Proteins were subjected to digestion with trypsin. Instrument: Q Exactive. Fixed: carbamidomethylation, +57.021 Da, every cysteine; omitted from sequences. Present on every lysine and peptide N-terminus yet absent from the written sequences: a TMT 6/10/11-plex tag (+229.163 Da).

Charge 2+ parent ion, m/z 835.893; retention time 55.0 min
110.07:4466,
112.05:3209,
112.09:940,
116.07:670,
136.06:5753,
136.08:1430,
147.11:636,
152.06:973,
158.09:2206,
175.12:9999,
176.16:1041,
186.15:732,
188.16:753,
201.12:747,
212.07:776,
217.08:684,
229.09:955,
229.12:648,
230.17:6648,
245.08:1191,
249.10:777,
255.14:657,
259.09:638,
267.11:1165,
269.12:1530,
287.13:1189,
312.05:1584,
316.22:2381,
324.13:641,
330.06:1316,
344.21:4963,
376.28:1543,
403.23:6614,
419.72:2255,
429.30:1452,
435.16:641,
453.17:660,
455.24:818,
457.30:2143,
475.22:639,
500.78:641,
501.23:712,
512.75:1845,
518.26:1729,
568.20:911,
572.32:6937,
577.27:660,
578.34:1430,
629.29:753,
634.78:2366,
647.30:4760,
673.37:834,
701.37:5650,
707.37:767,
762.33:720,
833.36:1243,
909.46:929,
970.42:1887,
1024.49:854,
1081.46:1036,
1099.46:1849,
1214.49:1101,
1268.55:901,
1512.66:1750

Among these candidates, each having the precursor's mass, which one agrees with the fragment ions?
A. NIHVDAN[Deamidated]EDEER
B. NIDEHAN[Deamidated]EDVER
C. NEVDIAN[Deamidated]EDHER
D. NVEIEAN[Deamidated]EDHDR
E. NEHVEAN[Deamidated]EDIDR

Best fit: B
b and y ions matched: 4 for A, 20 for B, 4 for C, 4 for D and 14 for E.

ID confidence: 0.99
Fragment assignments: 175.12 y1, 572.32 b3, 230.17 whole tag, 403.23 y3, 701.37 b4, 344.21 b1, 647.30 y5, 110.07 imm. H, 316.22 a1, 634.78 b9^2, 158.09 y1-NH3, 457.30 b2, 970.42 y8, 1099.46 y9, 512.75 b7^2, 518.26 y4, 429.30 a2, 833.36 y7, 245.08 int(DE), 287.13 y2-NH3, 267.11 int(EH), 1214.49 y10, 1081.46 y9-H2O, 112.09 imm. R-NH3, 909.46 b6, 1268.55 b9, 1024.49 b7, 673.37 a4, 455.24 b6^2, 249.10 int(EH-H2O), 629.29 y5-H2O, 201.12 int(ID-CO), 762.33 y6, 501.23 y4-NH3, 217.08 int(DE-CO), 453.17 int(DEHA), 577.27 b8^2, 229.12 int(ID), 324.13 int(HAN[Deamidated])